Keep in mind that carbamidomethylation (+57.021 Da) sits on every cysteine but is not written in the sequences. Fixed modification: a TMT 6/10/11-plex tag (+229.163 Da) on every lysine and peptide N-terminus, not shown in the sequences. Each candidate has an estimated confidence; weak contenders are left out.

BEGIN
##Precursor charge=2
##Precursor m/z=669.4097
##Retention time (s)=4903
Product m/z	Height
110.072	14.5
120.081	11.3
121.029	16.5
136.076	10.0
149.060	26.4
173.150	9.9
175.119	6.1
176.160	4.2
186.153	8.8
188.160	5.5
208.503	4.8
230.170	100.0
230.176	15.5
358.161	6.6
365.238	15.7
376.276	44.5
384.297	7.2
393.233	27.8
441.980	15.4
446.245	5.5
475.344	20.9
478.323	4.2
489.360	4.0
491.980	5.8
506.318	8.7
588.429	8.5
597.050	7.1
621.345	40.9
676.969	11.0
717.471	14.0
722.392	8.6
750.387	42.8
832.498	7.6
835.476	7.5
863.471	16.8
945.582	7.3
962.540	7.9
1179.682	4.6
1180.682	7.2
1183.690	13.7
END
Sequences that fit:
  YLDEIVK (confidence 99%)
Modifications: only the fixed ones
Molecular formula: C57[13C]8H106N10[15N]2O17
Theoretical neutral mass: 1336.8008 Da
Bond coverage: 6 of 6
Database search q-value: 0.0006
Taxon: Homo sapiens
Stretches of unproven order: none
Annotated peaks: 376.276 y1 | 475.344 y2 | 588.429 y3 | 717.471 y4 | 832.498 y5 | 945.582 y6 | 393.233 b1 | 506.318 b2 | 621.345 b3 | 750.387 b4 | 863.471 b5 | 962.540 b6 | 365.238 a1 | 478.323 a2 | 722.392 a4 | 835.476 a5 | 358.161 internal-LDE | 136.076 imm(Y) | 230.170 whole tag

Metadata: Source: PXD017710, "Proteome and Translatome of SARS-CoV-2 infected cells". This one is from Homo sapiens. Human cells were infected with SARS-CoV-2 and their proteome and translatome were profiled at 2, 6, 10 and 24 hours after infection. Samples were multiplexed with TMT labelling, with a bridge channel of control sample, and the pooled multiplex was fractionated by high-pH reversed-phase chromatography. Sample details: run type: fraction series; material: cells; fraction: 3. Enzymatic digestion was performed using trypsin. Measured on Q Exactive HF (HCD).